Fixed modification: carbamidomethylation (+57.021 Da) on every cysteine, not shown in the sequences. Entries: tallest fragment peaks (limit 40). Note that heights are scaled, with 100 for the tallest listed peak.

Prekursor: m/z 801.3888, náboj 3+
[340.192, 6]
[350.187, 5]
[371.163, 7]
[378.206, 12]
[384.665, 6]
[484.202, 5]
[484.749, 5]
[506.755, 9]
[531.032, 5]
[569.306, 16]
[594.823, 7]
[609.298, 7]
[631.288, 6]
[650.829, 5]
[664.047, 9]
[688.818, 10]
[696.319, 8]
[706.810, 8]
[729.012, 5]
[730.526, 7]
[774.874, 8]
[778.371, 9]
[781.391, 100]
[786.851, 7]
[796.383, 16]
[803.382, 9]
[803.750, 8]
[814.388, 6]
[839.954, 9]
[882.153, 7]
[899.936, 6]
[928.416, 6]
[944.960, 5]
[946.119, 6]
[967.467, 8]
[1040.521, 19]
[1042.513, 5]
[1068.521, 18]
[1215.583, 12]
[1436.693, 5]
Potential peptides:
  TVHLDETMLFFTWPDGHVTR - good
Elemental formula: C110H160N28O31S
Precursor error: -3.3 ppm
Bonds covered: 7 of 19
Source protein: Trimethyllysine dioxygenase, mitochondrial (Tmlhe, Q91ZE0)
Residues: 108-127
Species: Mus musculus
Order not shown by the fragments: T1-T7, M8-L9, P14-D15, G16-R20
Identified fragments: 569.306 is y5 | 781.391 is y7 | 967.467 is y8 | 1068.521 is y9 | 1215.583 is y10 | 796.383 is b7 | 1040.521 is b9 | 778.371 is b7-H2O

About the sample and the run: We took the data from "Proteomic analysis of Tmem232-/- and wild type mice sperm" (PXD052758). organism=Mus musculus. The sample: material: sperm from caudal epididymis; time: 8 weeks old; multiplexed genotypes: Tmem232 knockout and wild type. Enzyme: trypsin. Analysis was carried out on timsTOF Pro. These are deconvoluted peaks, so an ion of higher charge, the precursor included, can appear at its 1+ m/z.